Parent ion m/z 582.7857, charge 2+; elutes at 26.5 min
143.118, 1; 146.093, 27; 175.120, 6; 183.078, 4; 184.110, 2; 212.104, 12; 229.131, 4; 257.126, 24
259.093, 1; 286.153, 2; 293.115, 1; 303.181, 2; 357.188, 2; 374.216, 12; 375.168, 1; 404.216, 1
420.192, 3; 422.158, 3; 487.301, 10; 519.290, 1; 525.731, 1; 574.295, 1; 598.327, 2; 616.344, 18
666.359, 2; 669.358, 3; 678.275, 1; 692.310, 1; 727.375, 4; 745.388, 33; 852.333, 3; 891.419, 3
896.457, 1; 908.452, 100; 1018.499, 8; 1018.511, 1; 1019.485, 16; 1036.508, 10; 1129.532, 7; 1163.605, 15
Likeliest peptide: (+57.02)-AQYEEIAQR
Posterior probability: 0.85
Modifications: carbamidomethylation on the N-terminus | Molecular formula: C49H77N15O18 | Calculated monoisotopic mass: 1163.5571 Da | Error: -0.2 ppm | Explained intensity: 75% | Cleavages seen: 8 of 8 | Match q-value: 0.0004
Assigned peaks:
m/z 175.120: y1
m/z 229.131: a2
m/z 257.126: b2
m/z 259.093: EE internal
m/z 286.153: y2-NH3
m/z 293.115: YE internal
m/z 303.181: y2
m/z 357.188: y3-NH3
m/z 374.216: y3
m/z 420.192: b3
m/z 422.158: YEE internal
m/z 487.301: y4
m/z 616.344: y5
m/z 678.275: b5
m/z 727.375: y6-H2O
m/z 745.388: y6
m/z 891.419: y7-NH3
m/z 908.452: y7
m/z 1018.499: y8-H2O
m/z 1019.485: y8-NH3
m/z 1036.508: y8

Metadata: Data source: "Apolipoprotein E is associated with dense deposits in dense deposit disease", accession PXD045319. The sample was prepared from Homo sapiens. The sample: material: laser-microdissected glomeruli (FFPE kidney biopsy); clinical group: dense deposit disease. The enzyme used for digestion was trypsin.